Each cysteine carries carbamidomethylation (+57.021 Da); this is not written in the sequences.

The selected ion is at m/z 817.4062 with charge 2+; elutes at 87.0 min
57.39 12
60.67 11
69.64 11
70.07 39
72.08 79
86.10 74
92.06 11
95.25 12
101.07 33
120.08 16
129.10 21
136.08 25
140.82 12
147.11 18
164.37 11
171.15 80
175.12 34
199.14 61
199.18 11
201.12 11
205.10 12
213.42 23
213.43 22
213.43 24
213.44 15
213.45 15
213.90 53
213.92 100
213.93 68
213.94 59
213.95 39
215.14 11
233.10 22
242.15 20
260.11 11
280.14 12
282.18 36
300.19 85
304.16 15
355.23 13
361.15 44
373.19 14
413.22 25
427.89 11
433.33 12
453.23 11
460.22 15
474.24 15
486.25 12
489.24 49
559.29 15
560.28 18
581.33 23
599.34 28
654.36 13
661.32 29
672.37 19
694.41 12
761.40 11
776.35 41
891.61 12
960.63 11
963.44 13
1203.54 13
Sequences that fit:
1) VVTMQLWDTAGQER 99%
Mods: none | Bonds covered: 10 of 13 | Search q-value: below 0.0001 | Source protein: RAB small monomeric GTPase (CNAG_02575, J9VI51) | Residues: 56-69 | Species: Cryptococcus neoformans | Residues whose order the peaks leave open: M4-Q5, G11-Q12
Peak annotations: 175.12 y(1); 304.16 y(2); 489.24 y(4); 560.28 y(5); 661.32 y(6); 776.35 y(7); 199.14 b(2); 300.19 b(3); 559.29 b(5); 672.37 b(6); 282.18 b(3)-H2O; 413.22 b(4)-H2O; 654.36 b(6)-H2O; 171.15 a(2); 361.15 int TMQ; 373.19 int MQL; 460.22 int VTMQ; 474.24 int TMQL; 72.08 imm V; 86.10 imm L/I; 101.07 imm Q

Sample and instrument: The sample analysed here came from Cryptococcus neoformans VNI. Protease used: trypsin. The mass spectrometer was Q Exactive HF.